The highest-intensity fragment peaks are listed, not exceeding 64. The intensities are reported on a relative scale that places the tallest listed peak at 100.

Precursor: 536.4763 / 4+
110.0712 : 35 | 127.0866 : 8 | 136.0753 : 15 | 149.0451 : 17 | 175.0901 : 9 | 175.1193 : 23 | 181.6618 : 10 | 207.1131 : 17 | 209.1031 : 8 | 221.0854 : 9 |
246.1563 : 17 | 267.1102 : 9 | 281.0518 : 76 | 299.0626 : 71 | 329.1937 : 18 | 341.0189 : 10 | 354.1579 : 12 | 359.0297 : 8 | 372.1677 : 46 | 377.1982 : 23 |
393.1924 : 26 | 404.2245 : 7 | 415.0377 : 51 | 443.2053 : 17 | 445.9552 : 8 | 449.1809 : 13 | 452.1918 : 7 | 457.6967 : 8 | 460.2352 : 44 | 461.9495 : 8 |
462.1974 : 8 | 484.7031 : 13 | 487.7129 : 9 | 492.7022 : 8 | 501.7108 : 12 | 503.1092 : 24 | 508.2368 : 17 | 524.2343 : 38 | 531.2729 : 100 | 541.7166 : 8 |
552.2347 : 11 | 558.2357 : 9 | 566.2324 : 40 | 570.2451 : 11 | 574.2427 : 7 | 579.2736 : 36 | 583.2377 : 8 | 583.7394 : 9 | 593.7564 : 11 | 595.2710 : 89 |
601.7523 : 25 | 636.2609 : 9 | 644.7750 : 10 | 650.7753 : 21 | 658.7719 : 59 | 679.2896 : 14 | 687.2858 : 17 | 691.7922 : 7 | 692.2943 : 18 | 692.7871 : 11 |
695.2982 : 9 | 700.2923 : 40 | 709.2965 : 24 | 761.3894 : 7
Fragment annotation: 110.0712 imm. H; 136.0753 imm. Y; 175.1193 y1; 207.1131 a2; 209.1031 internal-HA; 246.1563 y2; 267.1102 internal-HE; 329.1937 y3-CH4SO; 354.1579 b3-H2O; 372.1677 b3; 393.1924 y3; 443.2053 b4; 452.1918 internal-HEAN; 460.2352 y4-CH4SO; 462.1974 y8-H2O^2; 492.7022 b9-H2O^2; 501.7108 b9^2; 524.2343 y4; 531.2729 y5-CH4SO; 566.2324 b10^2; 595.2710 y5; 601.7523 b11^2; 658.7719 b12^2; 700.2923 b13-H2O^2; 709.2965 b13^2
Proposed peptide: AYHAM[+15.9949]SSTHEANTMAMM[+15.9949]AR 0.40; AYHAM[+15.9949]SSTHEANTM[+15.9949]AMMAR 0.30; AYHAM[+15.9949]SSTHEANTMAM[+15.9949]MAR 0.25
From protein: ESAT-6-like protein EsxH (esxH, P9WNK3); Protein positions: 68-86; Species: Mycobacterium tuberculosis; Neutral mass: 2141.876 Da

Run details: The sample originates from Mycobacterium tuberculosis H37Rv. Peptides were generated by digestion with trypsin. Mass spectrometer used: Orbitrap Eclipse.